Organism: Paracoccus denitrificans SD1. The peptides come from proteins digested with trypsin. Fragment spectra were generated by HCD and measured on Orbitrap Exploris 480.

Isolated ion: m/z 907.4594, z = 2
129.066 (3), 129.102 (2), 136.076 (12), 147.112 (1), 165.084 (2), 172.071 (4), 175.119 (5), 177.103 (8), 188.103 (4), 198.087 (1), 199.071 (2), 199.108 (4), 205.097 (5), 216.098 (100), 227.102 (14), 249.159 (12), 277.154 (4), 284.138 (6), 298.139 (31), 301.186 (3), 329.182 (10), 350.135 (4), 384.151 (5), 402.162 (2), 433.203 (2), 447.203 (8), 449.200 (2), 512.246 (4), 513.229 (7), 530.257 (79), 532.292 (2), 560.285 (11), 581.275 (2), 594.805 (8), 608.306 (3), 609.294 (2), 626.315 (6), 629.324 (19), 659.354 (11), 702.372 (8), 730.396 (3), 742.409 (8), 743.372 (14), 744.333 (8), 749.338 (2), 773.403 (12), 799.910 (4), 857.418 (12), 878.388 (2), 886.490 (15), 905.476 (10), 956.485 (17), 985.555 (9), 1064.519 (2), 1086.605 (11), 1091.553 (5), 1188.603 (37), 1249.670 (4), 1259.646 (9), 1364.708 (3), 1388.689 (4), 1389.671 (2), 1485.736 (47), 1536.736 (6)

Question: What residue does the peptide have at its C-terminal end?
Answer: Lysine, symbol K.

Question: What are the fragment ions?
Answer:
216.098,b2+
530.257,y5+
1485.736,y13+
1188.603,y10+
298.139,internal-PEA
629.324,y6+
227.102,internal-PE
743.372,y13++
249.159,internal-YI-CO
136.076,Y immonium
560.285,internal-PWYI
659.354,internal-PWYIV
905.476,y8+
329.182,b3+
1259.646,y11+
447.203,internal-PWY
744.333,internal-PEAPWY
742.409,y7+
594.805,y10++
513.229,y5-NH3+
626.315,b6+
284.138,internal-PW
384.151,internal-PGND
1091.553,y9+
172.071,internal-GN
199.108,internal-PE-CO
799.910,y14++
277.154,internal-YI
512.246,y5-H2O+
1388.689,y12+
188.103,a2+
608.306,b6-H2O+
301.186,a3+
581.275,internal-PEAPW
199.071,b2-NH3+
433.203,y4+
129.102,y1-H2O+
147.112,y1+
198.087,b2-H2O+

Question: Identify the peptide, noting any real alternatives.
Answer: TNIPEAPWYIVPGNDK (near certain, 99%)